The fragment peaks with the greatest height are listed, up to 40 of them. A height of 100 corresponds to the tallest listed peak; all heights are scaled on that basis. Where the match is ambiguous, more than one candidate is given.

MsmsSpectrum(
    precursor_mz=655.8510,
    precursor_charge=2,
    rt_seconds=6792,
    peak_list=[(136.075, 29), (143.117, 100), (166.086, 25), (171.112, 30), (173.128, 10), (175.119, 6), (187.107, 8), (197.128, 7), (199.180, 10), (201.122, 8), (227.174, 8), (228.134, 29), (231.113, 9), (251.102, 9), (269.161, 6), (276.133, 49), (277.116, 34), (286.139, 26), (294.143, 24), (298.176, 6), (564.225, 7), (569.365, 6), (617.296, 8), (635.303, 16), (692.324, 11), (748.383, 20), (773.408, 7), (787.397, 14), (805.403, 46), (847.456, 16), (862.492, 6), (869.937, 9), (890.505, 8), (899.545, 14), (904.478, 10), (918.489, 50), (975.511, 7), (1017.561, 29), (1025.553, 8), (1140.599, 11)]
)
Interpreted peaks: 166.086: y1+ +F, 294.143: y2+ +Q, 862.492: y7+, 1025.553: y8+ +Y, 1140.599: y9+ +D, 171.112: b2+ +GI, 286.139: b3+ +D, 564.225: b5+ +YD, 692.324: b6+ +K, 805.403: b7+ +L, 918.489: b8+ +I, 1017.561: b9+ +V, 276.133: y2-H2O+, 277.116: y2-NH3+, 787.397: b7-H2O+, 143.117: a2+, 199.180: int LI-CO, 227.174: int LI, 228.134: int VQ, 136.075: immonium Y
Leading candidate: GIDYDKLIVQF
Confidence in the match: 0.99
Modified residues: none | Elemental formula: C62H95N13O18 | Theoretical neutral mass: 1309.6918 Da | Intensity explained: 74% | Bonds covered: 9 of 10 | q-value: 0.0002 | Specificity: one end was not made by the enzyme

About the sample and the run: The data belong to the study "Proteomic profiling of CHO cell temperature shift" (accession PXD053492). The analysed material came from Cricetulus griseus. Sample details: strain: CHO-K1 (monoclonal antibody producing); material: cells; medium: SFM-II; treatment: temperature shift to 31 °C. For digestion, trypsin was used. Data were collected with HCD fragmentation on Orbitrap Eclipse.